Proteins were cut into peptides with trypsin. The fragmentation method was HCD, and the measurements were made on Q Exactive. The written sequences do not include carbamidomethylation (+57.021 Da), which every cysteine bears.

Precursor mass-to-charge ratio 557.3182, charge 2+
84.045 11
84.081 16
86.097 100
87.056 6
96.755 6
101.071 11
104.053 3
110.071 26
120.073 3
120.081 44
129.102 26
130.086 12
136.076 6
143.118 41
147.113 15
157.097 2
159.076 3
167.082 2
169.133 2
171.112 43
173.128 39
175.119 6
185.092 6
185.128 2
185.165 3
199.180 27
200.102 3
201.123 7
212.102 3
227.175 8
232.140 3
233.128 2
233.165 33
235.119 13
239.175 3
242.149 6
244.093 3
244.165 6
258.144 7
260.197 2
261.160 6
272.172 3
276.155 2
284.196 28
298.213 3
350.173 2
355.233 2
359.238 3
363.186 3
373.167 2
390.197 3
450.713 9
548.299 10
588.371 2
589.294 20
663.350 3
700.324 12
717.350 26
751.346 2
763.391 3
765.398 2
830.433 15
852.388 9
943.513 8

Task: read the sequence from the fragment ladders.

Neutral mass 1112.622 Da (precursor m/z 557.3182, 2+).

Here is the y series, read from the C-terminus and starting from water plus a proton (19.018):
y1 147.113: +128.095 = K
y2 276.155: +129.042 = E
y3 390.197: +114.042 = N
y5 589.294: +199.097 = possibly A + Q (order not shown)
y6 717.350: +128.056 = Q
y7 830.433: +113.083 = L/I
y8 943.513: +113.080 = L/I
From the final y ion to the full peptide (MH+): 170.12 = possibly A + V, or G + L/I (order not shown)

b series, read from the N-terminus, starting from a proton (1.007):
b2 171.112: +170.105 = possibly A + V, or G + L/I (order not shown)
b3 284.196: +113.084 = L/I

Sequence with mass gaps: (170.105 Da)LLQ(199.097 Da)NEK. I and L are not distinguished.

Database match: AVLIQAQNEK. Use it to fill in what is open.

AV weighs 170.106, for the gap of 170.105.
AQ weighs 199.096, for the gap of 199.097.
Whole peptide: calculated 1112.619 Da, measured 1112.622.

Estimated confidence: very high
Fragment annotation: 84.045 is imm. E-H2O; 84.081 is imm. K-NH3; 86.097 is imm. L/I; 87.056 is imm. N; 101.071 is imm. Q; 129.102 is y1-H2O; 130.086 is y1-NH3; 143.118 is a2; 147.113 is y1; 171.112 is b2; 199.180 is internal-LI-CO; 200.102 is internal-QA; 227.175 is internal-LI; 242.149 is internal-IQ; 244.093 is internal-NE; 258.144 is y2-H2O; 276.155 is y2; 284.196 is b3; 350.173 is y6-H2O++; 355.233 is internal-LIQ; 373.167 is y3-NH3; 390.197 is y3; 589.294 is y5; 700.324 is y6-NH3; 717.350 is y6; 830.433 is y7; 943.513 is y8